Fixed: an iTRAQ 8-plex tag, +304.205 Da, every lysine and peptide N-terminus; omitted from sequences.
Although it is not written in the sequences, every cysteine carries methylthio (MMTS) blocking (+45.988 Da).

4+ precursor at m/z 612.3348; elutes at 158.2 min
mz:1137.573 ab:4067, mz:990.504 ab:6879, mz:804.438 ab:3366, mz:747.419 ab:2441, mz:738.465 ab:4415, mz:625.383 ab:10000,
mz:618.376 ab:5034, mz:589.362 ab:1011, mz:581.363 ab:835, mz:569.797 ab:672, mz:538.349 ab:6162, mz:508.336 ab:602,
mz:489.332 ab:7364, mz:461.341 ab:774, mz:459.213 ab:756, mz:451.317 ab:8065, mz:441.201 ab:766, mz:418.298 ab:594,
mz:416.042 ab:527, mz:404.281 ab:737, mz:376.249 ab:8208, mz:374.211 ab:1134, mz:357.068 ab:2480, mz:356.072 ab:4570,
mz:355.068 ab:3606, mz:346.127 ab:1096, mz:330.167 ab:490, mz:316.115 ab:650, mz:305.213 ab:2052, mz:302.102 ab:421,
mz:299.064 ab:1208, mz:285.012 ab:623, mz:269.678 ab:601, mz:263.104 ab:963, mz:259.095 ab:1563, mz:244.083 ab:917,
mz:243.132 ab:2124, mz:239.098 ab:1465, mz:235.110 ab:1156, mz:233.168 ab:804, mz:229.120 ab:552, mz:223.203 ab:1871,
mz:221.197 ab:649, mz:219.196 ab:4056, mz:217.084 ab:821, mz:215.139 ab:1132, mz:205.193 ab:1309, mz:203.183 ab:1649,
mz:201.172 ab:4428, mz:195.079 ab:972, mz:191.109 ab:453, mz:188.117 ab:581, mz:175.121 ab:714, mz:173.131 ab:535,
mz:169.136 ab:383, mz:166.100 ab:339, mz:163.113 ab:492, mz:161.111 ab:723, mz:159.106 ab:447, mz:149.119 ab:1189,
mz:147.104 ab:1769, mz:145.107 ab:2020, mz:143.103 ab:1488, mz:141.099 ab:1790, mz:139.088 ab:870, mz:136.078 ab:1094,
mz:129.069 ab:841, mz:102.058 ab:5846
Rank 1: AIEEGADFIETDILSSK
Probability: 0.99
Also possible: -
Modified residues: only the fixed ones | Theoretical neutral mass: 2445.3100 Da | Precursor error: +0.0 ppm | Matched intensity: 54% | Backbone bonds with an ion: 11 of 16 | Measured neutral mass: 2445.310 Da
Peak annotations:
- 451.317: y1
- 538.349: y2
- 269.678: y2(2+)
- 625.383: y3
- 738.465: y4
- 376.249: b1
- 489.332: b2
- 618.376: b3
- 747.419: b4
- 804.438: b5
- 990.504: b7
- 1137.573: b8
- 461.341: a2
- 215.139: internal IE-CO
- 229.120: internal DI
- 243.132: internal IE
- 263.104: internal DF
- 316.115: internal EEG
- 330.167: internal TDI
- 305.213: whole tag

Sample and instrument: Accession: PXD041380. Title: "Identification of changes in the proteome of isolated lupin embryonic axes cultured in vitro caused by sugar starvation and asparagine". Organisms in this study: Lupinus albus and Lupinus mutabilis. Proteolysis: trypsin. MS used: Q Exactive.